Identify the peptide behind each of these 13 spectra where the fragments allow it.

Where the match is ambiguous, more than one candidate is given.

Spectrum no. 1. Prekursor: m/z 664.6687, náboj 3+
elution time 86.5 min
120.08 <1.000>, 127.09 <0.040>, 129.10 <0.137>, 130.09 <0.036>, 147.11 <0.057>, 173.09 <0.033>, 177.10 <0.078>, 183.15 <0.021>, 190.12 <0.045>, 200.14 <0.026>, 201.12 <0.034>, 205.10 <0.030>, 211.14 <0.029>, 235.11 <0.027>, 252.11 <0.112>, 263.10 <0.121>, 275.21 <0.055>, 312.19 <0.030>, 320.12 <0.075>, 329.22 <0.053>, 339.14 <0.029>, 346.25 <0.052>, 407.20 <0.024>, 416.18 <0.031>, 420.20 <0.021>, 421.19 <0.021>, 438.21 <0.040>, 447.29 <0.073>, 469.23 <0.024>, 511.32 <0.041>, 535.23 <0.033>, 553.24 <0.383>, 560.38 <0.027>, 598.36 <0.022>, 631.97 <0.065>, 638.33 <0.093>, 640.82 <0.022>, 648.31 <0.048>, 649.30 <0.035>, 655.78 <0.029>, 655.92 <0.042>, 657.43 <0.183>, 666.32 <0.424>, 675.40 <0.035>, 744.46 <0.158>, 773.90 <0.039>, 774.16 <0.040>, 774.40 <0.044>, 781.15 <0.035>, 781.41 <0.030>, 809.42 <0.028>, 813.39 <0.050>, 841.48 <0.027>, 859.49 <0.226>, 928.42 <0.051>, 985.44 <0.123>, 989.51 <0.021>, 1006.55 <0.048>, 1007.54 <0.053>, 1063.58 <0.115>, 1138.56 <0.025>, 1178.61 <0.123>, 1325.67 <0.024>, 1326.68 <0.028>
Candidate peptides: none found

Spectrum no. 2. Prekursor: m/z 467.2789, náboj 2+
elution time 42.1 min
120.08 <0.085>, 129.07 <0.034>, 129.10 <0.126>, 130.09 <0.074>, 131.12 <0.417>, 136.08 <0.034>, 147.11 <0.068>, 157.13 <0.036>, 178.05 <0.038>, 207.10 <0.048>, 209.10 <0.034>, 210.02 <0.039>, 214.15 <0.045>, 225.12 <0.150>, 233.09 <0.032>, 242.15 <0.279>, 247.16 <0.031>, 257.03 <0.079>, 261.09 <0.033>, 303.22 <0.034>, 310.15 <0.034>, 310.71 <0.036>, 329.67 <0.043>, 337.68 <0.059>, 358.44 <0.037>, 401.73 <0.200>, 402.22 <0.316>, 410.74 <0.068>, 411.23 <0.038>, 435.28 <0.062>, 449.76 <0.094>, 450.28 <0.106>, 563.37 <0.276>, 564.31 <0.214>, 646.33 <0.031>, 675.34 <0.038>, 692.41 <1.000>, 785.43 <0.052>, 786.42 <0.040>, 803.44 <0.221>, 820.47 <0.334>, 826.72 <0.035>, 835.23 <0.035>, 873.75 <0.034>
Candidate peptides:
1. LQELFRK	0.98
Elemental formula: C43H72N12O11
Monoisotopic mass: 932.5444 Da
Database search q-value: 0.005
Matched peaks: 147.11 is y1, 303.22 is y2, 450.28 is y3, 563.37 is y4, 692.41 is y5, 820.47 is y6, 410.74 is y6++, 242.15 is b2, 129.10 is y1-H2O, 130.09 is y1-NH3, 803.44 is y6-NH3, 401.73 is y6-H2O++, 402.22 is y6-NH3++, 225.12 is b2-NH3, 214.15 is a2, 120.08 is imm. F

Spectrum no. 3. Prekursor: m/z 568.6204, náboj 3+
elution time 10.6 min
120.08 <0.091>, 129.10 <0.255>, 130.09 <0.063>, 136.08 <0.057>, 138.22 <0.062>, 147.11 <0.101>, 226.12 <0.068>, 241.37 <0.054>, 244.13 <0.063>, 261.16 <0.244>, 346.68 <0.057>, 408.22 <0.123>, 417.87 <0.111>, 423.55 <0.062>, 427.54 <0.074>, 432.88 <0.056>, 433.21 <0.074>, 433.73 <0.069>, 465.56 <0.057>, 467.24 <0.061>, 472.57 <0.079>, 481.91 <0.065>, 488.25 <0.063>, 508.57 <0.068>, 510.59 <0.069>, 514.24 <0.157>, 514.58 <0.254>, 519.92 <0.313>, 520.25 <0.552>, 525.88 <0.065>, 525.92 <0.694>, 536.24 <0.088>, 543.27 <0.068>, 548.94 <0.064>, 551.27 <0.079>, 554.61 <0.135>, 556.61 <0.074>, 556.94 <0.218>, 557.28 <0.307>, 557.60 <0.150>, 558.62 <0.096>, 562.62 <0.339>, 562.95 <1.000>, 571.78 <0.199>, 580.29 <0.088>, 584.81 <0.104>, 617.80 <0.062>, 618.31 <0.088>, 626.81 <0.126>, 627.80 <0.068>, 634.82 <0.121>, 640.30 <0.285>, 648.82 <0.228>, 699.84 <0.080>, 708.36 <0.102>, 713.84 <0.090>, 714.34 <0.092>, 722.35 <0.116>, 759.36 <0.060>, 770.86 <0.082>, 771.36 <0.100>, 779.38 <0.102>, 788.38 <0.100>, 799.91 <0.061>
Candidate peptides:
1. YRSERRSSHHFNK	0.80
Matched peaks: 147.11 is y1, 261.16 is y2, 408.22 is y3, 584.81 is y9++, 536.24 is b4, 346.68 is b5++, 580.29 is b9++, 648.82 is b10++, 722.35 is b11++, 779.38 is b12++, 129.10 is y1-H2O, 130.09 is y1-NH3, 244.13 is y2-NH3, 571.78 is b9-NH3++, 640.30 is b10-NH3++, 713.84 is b11-NH3++, 770.86 is b12-NH3++, 562.62 is precursor-H2O+++, 562.95 is precursor-NH3+++, 120.08 is imm. F, 136.08 is imm. Y, 714.34 is b11-NH3++ M+1, 771.36 is b12-NH3++ M+1

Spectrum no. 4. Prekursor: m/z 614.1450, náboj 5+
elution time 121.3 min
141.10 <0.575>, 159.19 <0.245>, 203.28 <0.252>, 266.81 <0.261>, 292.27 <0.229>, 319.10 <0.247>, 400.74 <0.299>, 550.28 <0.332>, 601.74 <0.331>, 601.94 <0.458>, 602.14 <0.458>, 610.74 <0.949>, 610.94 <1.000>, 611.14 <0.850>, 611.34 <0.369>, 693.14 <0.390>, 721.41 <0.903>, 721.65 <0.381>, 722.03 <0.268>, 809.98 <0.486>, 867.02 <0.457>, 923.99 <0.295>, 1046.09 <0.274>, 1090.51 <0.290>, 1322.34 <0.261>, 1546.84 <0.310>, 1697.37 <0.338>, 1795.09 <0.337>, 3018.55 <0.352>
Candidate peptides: no reliable match

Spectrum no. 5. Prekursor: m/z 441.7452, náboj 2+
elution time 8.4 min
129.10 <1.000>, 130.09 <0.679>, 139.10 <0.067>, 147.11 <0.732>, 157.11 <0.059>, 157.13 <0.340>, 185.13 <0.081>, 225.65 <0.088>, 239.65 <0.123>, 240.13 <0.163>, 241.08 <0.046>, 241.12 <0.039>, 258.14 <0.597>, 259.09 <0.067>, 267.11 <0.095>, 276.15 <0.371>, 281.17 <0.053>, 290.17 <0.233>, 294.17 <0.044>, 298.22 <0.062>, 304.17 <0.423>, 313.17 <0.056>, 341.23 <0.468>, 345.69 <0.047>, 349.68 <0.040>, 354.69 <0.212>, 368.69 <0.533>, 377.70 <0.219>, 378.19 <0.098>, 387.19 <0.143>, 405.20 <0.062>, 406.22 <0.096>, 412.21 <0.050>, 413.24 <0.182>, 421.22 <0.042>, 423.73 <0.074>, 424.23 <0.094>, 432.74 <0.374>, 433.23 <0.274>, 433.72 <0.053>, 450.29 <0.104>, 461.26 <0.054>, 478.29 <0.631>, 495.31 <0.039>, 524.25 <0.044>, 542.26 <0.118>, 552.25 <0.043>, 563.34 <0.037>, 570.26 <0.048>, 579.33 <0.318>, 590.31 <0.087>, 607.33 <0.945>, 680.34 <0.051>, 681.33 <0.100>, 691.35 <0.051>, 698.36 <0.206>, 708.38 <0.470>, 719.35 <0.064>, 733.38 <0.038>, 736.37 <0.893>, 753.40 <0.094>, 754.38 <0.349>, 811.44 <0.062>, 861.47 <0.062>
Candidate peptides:
1. ALRHEEK	0.95
Elemental formula: C37H63N13O12
Monoisotopic mass: 881.4719 Da
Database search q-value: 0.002
Matched peaks: 147.11 is y1, 276.15 is y2, 405.20 is y3, 542.26 is y4, 698.36 is y5, 349.68 is y5++, 811.44 is y6, 406.22 is y6++, 185.13 is b2, 341.23 is b3, 478.29 is b4, 239.65 is b4++, 607.33 is b5, 304.17 is b5++, 736.37 is b6, 368.69 is b6++, 129.10 is y1-H2O, 130.09 is y1-NH3, 258.14 is y2-H2O, 387.19 is y3-H2O, 680.34 is y5-H2O, 681.33 is y5-NH3, 461.26 is b4-NH3, 590.31 is b5-NH3, 719.35 is b6-NH3, 157.13 is a2, 450.29 is a4, 579.33 is a5, 708.38 is a6, 432.74 is precursor-H2O++, 433.23 is precursor-NH3++, 241.08 is int(EE-H2O), 259.09 is int(EE), 267.11 is int(HE), 294.17 is int(RH), 552.25 is int(RHEE)

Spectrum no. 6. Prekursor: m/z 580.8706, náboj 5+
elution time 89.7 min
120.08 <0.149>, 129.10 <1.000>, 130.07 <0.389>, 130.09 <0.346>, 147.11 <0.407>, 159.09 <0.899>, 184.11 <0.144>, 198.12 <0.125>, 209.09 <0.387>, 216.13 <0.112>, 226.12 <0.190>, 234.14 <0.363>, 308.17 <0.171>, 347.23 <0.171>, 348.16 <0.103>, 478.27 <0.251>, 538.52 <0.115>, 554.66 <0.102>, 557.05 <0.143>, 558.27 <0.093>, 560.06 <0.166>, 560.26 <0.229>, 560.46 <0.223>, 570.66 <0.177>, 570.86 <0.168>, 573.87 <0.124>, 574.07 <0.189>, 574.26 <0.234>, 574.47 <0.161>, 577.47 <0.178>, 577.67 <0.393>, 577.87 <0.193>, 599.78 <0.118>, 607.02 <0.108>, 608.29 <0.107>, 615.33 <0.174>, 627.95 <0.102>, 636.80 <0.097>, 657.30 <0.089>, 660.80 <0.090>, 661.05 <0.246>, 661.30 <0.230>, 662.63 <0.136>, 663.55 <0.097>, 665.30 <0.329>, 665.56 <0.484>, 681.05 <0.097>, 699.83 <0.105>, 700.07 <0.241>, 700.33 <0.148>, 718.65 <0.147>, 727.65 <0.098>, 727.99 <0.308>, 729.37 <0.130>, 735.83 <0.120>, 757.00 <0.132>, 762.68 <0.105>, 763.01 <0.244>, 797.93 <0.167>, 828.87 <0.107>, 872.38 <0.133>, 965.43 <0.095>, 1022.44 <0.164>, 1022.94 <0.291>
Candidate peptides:
1. NKDDYDNSRRMGFLWSWNHMISK	0.90
Elemental formula: C127H186N38O37S2
Monoisotopic mass: 2899.3283 Da
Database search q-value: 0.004
Matched peaks: 147.11 is y1, 234.14 is y2, 347.23 is y3, 478.27 is y4, 615.33 is y5, 308.17 is y5++, 729.37 is y6, 662.63 is b16+++, 762.68 is b18+++, 129.10 is y1-H2O, 130.09 is y1-NH3, 216.13 is y2-H2O, 226.12 is b2-NH3, 577.47 is precursor-NH3^5, 120.08 is imm. F, 159.09 is imm. W, 577.67 is precursor-NH3^5 M+1, 577.87 is precursor-NH3^5 M+2, 763.01 is b18+++ M+1

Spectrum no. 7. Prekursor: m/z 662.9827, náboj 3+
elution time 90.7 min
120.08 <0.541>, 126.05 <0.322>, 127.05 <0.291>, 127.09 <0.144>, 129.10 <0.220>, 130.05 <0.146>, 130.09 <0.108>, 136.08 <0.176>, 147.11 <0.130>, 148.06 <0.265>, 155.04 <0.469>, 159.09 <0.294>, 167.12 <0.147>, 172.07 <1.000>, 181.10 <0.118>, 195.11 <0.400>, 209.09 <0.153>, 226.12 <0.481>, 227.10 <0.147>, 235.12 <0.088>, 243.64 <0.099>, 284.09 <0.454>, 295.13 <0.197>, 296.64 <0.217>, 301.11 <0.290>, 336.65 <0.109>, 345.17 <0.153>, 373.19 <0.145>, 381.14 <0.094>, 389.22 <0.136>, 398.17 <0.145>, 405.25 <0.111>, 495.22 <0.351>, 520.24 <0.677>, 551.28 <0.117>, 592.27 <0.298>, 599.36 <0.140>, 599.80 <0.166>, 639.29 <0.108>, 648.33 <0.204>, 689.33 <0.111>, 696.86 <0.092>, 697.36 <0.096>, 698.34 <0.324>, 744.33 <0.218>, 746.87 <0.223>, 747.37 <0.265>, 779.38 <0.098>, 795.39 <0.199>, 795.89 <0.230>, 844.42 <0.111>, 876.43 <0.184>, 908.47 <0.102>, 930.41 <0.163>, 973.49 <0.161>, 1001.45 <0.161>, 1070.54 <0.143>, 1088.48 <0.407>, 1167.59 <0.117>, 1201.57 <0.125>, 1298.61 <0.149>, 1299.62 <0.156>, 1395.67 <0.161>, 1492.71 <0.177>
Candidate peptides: no peptide assigned

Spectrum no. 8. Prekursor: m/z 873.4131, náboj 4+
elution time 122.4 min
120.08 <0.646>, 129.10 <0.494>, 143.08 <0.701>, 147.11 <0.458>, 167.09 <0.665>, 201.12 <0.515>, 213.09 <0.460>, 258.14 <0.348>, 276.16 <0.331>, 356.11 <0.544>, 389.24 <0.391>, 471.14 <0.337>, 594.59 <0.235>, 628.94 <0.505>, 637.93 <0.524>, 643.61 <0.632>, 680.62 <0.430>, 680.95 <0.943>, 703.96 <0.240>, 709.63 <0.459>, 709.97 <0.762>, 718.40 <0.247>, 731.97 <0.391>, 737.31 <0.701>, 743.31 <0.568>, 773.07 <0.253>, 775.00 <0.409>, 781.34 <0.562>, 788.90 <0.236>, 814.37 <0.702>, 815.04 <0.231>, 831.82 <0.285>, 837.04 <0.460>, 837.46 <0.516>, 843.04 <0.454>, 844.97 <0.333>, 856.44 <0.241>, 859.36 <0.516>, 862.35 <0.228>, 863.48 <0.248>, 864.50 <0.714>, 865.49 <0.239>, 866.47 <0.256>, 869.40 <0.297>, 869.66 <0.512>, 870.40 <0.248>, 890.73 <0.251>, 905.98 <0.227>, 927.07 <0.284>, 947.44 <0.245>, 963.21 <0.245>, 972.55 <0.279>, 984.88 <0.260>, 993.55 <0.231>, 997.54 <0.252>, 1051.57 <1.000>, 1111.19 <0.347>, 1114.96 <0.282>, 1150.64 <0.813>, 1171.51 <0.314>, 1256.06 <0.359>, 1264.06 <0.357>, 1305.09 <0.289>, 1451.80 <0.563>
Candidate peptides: unassigned

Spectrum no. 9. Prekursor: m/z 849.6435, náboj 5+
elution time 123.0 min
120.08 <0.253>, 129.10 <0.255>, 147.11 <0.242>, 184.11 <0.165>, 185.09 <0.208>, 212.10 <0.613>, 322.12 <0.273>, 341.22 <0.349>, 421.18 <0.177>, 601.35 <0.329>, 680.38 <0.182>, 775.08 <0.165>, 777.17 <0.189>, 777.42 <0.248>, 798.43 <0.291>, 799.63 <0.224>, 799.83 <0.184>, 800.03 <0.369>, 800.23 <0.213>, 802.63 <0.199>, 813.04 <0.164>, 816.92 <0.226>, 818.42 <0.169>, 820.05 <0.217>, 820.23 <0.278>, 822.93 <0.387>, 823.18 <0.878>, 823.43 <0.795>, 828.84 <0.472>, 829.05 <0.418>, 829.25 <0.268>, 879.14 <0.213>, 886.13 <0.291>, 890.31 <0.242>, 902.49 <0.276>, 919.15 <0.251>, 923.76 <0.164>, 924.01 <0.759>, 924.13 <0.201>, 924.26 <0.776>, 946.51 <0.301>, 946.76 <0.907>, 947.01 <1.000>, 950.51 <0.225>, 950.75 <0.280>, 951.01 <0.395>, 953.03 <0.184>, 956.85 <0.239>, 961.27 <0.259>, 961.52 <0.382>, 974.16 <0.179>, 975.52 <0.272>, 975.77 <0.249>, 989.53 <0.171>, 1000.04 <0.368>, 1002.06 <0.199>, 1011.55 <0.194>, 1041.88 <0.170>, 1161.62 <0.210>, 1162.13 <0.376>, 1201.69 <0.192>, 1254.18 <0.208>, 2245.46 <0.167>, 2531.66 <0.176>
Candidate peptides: unassigned

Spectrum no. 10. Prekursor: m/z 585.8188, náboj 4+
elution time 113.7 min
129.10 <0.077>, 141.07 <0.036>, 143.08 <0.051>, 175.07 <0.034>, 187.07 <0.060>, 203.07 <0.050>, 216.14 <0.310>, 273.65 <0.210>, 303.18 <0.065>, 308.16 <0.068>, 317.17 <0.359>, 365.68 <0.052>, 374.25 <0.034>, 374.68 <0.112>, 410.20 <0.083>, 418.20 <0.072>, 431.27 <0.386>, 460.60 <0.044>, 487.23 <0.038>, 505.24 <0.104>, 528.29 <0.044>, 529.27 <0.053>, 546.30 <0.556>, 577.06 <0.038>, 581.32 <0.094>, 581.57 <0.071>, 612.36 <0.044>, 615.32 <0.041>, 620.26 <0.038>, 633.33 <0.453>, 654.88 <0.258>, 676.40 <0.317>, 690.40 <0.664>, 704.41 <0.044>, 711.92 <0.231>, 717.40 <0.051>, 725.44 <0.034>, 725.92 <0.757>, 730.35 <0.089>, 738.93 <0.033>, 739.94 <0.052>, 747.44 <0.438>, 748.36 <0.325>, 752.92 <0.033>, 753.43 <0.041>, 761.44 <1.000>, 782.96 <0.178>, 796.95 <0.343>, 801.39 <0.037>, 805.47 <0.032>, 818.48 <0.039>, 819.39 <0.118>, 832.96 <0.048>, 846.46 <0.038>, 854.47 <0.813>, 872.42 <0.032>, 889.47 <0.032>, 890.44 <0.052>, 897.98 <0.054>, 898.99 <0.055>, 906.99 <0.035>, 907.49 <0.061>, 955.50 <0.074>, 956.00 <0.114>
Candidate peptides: no confident match

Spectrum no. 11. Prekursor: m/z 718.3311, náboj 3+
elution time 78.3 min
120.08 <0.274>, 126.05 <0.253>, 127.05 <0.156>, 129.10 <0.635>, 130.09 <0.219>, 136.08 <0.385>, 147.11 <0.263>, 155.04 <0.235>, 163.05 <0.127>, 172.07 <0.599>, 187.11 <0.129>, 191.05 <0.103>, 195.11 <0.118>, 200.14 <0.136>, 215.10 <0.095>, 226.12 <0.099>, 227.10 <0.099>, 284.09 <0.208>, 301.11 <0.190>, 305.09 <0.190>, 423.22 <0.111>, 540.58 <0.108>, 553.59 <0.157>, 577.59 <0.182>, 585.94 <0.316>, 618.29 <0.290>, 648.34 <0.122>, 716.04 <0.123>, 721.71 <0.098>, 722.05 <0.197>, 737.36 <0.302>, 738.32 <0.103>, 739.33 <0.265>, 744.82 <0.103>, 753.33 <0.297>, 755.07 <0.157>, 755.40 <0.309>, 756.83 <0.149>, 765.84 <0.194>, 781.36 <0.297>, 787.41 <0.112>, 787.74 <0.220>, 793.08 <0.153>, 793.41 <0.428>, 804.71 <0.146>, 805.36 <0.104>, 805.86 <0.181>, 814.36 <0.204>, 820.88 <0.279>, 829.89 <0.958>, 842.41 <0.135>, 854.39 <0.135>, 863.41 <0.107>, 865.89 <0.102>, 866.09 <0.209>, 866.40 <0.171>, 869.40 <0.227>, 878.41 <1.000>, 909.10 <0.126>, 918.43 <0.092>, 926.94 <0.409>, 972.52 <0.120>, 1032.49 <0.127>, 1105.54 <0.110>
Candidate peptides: no reliable match

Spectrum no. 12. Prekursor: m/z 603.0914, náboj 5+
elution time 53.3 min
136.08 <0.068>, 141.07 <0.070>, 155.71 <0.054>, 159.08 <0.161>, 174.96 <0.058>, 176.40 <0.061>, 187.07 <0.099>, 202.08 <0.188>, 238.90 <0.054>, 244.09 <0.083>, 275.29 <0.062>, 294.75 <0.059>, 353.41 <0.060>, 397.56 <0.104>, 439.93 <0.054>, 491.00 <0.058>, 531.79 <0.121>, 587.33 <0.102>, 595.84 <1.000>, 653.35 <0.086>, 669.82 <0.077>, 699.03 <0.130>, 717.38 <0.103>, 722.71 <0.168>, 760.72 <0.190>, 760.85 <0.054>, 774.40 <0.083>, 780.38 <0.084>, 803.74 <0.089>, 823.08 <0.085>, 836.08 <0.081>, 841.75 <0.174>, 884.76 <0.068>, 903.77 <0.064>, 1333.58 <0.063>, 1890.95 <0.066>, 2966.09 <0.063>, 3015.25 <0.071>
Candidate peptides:
1. SNTGEGGENADRYLNQDPEFSRRSAIK	0.90
Elemental formula: C124H195N41O47
Monoisotopic mass: 3010.4129 Da
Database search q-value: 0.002
Matched peaks: 595.84 is y10++, 397.56 is y10+++, 653.35 is y11++, 717.38 is y12++, 774.40 is y13++, 699.03 is y17+++, 722.71 is y18+++, 760.72 is y19+++, 803.74 is y20+++, 841.75 is y22+++, 884.76 is y23+++, 903.77 is y24+++, 202.08 is b2, 587.33 is y10-NH3++, 141.07 is int(TG-H2O), 159.08 is int(TG), 187.07 is int(GE), 244.09 is int(EN), 136.08 is imm. Y

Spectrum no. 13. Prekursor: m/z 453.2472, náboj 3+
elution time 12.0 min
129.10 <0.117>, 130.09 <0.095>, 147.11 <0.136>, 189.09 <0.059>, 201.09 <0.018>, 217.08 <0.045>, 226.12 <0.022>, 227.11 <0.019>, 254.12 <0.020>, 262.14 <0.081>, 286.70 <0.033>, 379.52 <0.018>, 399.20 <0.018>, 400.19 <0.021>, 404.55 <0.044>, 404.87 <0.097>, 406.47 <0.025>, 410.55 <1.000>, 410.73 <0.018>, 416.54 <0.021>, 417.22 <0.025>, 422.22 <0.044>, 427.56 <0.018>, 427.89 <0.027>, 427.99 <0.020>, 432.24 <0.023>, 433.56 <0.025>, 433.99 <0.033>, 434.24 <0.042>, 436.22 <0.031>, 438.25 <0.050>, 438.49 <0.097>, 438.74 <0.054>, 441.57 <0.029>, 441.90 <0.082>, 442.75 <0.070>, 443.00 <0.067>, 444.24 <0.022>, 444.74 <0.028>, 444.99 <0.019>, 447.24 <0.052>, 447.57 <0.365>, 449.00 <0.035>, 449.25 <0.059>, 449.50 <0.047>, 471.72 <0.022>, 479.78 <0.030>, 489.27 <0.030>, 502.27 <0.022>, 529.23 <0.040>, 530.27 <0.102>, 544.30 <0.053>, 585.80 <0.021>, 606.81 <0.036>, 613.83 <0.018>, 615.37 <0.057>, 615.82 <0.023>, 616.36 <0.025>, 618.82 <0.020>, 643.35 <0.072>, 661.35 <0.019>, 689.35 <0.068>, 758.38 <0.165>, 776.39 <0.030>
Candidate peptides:
1. NREEQERLRK	0.90
Elemental formula: C54H96N22O19
Monoisotopic mass: 1356.7222 Da
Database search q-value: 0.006
Matched peaks: 147.11 is y1, 286.70 is y4++, 479.78 is y7++, 544.30 is y8++, 400.19 is b3, 529.23 is b4, 471.72 is b7++, 129.10 is y1-H2O, 130.09 is y1-NH3, 613.83 is y9-NH3++, 254.12 is b2-NH3, 447.24 is precursor-H2O+++, 447.57 is precursor-NH3+++

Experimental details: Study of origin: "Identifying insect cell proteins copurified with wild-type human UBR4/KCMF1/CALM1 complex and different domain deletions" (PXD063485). Derived from Trichoplusia ni. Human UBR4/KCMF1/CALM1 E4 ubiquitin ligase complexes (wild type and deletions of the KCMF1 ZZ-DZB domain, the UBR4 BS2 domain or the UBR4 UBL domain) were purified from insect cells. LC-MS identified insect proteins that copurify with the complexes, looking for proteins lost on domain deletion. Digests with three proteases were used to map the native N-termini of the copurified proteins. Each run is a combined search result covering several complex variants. The sample: strain: High Five cells; material: purified recombinant human UBR4/KCMF1/CALM1 complex with copurified insect proteins; extract: HisTrap affinity and size-exclusion purification. Digestion: trypsin. Instrument: Orbitrap Exploris 480, HCD.